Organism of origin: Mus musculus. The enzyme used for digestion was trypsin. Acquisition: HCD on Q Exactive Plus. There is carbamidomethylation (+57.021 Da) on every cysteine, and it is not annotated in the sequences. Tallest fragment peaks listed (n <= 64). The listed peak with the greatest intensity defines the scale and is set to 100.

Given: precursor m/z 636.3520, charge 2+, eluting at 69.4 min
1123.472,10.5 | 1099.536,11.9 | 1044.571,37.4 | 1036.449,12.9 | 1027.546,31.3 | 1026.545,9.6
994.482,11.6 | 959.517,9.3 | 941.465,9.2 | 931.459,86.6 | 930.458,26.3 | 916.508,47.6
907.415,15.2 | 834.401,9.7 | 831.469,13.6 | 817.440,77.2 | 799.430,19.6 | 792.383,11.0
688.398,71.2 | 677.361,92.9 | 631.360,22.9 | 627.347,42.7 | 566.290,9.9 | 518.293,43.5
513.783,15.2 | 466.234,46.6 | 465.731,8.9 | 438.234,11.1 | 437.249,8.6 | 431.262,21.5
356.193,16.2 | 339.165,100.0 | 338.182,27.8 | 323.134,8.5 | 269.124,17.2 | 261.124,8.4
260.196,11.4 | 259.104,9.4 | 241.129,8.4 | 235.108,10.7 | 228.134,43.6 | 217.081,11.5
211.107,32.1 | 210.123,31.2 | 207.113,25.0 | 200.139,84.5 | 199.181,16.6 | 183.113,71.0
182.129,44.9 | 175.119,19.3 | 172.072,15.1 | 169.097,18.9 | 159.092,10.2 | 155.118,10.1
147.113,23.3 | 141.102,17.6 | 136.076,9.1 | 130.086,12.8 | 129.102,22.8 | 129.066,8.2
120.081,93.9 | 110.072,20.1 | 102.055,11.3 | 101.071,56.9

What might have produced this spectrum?
QVQVEGLSGNIK
Match confidence: 99%

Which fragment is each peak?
{"a(1)": 101.071, "E immonium": 102.055, "y(1)-18": 129.102, "y(1)-17": 130.086, "y(1)": 147.113, "internal GN": 172.072, "a(2)": 200.139, "b(2)-18": 210.123, "b(2)-17": 211.107, "b(2)": 228.134, "internal SGN": 259.104, "y(2)": 260.196, "b(3)-18": 338.182, "b(3)-17": 339.165, "b(3)": 356.193, "y(4)": 431.262, "b(4)-18": 437.249, "b(4)-17": 438.234, "y(10)-18^2+": 513.783, "y(5)": 518.293, "b(5)-18": 566.290, "parent-18^2+": 627.347, "y(7)": 688.398, "y(8)-18": 799.430, "y(8)": 817.440, "y(9)": 916.508, "y(10)-17": 1027.546, "y(10)": 1044.571}

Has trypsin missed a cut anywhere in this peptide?
Missed cleavages: none.

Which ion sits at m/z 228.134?
The peak at m/z 228.134 belongs to b(2), i.e. the first 2 residues (QV), charge 1+.

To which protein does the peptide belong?
Glutamate receptor 2 (Gria2, P23819), residues 350 to 361.

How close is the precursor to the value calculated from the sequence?
Expected m/z 636.3513; deviation +1.0 ppm.